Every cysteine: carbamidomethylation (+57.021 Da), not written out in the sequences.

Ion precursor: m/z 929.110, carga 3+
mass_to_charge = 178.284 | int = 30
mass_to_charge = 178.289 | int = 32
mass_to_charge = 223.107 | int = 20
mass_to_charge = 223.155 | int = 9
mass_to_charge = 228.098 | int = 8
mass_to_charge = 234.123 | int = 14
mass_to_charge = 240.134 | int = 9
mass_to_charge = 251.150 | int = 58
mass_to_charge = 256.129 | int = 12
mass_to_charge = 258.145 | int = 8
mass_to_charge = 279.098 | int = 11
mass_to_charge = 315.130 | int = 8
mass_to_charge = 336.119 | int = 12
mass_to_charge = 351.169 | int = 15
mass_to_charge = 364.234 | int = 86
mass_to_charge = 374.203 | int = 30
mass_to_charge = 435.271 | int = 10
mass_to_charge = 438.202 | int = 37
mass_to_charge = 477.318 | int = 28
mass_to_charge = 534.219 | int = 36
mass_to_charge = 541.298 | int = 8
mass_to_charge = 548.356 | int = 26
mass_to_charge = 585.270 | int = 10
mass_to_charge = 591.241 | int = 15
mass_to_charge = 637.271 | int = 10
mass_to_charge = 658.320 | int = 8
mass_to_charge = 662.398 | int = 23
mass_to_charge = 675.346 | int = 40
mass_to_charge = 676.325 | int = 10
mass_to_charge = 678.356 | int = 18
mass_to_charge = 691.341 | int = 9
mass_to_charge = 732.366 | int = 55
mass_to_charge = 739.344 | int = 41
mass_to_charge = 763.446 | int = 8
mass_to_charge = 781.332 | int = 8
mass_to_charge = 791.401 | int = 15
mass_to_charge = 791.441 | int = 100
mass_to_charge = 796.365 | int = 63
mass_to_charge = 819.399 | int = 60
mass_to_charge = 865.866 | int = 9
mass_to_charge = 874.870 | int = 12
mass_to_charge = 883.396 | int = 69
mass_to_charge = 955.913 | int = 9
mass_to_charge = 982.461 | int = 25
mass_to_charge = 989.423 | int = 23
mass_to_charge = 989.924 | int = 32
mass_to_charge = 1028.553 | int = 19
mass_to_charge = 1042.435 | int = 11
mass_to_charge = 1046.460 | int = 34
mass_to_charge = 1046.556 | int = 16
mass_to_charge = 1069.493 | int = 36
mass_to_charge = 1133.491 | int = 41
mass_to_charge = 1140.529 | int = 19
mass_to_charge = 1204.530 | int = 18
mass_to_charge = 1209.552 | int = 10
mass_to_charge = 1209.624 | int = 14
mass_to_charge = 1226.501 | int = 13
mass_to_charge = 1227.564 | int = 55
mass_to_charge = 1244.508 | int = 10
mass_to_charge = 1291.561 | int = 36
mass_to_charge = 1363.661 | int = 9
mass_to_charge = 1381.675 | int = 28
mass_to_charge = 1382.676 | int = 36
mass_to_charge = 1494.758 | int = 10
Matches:
- LHLIANEPGTYDGISASYSGPGFSGM[Oxidation]K (prob. 99%)
Modified residues: oxidation on M26; Formula: C123H185N31O41S; Calculated monoisotopic mass: 2784.3065 Da; Bonds covered: 19 of 26
Marked peaks:
a2 223.155
internal GIS-H2O 240.134
b2 251.150
internal PGT 256.129
internal GIS 258.145
internal YD 279.098
internal ANE 315.130
internal YDG 336.119
y3 351.169
b3 364.234
y4-CH4SO 374.203
internal HLIA 435.271
y4 438.202
b4 477.318
internal PGTYD 534.219
b5 548.356
y5 585.270
internal PGTYDG 591.241
b6 662.398
y7-CH4SO 675.346
b13++ 691.341
y8-CH4SO 732.366
y7 739.344
a7 763.446
b15++ 791.401
b7 791.441
y8 796.365
y9-CH4SO 819.399
y9 883.396
y10-CH4SO 982.461
y20-NH3++ 989.423
y20-NH3++ isotope 989.924
b10-H2O 1028.553
y10 1046.460
b10 1046.556
y11-CH4SO 1069.493
y11 1133.491
y12-CH4SO 1140.529
y12 1204.530
b11 1209.624
y13-CH4SO 1227.564
y13 1291.561
b13-H2O 1363.661
b13 1381.675
b13 isotope 1382.676
b14 1494.758

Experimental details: organism=Escherichia coli. Sample conditions: run type: fraction series; strain: K12; material: affinity pull-down eluate from cell lysate; genotype: SPA-tagged yacL; treatment: anti-FLAG pull-down, bait YacL; extract: sulfo-SDA crosslinked tryptic peptides, peptide size exclusion fraction; fraction: SEC fraction 07. The proteins underwent trypsin digestion. Measured on Orbitrap Fusion Lumos.